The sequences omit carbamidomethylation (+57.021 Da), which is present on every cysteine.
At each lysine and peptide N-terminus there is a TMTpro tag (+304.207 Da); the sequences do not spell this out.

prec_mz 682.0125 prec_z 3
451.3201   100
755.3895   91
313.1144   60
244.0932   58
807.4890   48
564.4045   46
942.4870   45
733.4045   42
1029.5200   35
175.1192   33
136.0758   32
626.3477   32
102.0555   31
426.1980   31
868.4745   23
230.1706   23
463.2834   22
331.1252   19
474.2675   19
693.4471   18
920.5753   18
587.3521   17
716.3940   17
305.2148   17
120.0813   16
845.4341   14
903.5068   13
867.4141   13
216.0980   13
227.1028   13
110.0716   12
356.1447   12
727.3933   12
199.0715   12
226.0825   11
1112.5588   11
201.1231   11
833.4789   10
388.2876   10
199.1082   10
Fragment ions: {"175.12": "y1 +R", "474.27": "y4 +GLE", "587.35": "y5 +I", "716.39": "y6 +E", "845.43": "y7 +E", "942.49": "y8 +P", "1029.52": "y9 +S", "463.28": "b2 +GT", "626.35": "b3 +Y", "755.39": "b4 +E", "868.47": "b5 +I", "1112.56": "y10-CH4SO", "727.39": "a4", "356.14": "internal PEE", "102.06": "E immonium", "136.08": "Y immonium", "305.21": "tag ion"}
Likeliest peptide: GTYEIM[Oxidation]SPEEIGLER
Estimated probability: 99%
Mods: oxidation on M6; Mass error: +0.1 ppm; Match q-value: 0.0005; Precursor neutral mass: 2043.016 Da

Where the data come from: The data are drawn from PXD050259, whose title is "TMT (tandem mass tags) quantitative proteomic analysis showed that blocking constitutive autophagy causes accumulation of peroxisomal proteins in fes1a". The biological material was derived from Arabidopsis thaliana. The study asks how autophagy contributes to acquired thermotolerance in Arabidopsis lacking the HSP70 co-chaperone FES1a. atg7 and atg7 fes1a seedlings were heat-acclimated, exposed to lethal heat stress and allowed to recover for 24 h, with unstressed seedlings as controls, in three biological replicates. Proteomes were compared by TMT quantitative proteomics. The sample: material: seedlings; medium: MS solid medium. Protease for the digest: trypsin. Measured on Q Exactive HF (HCD).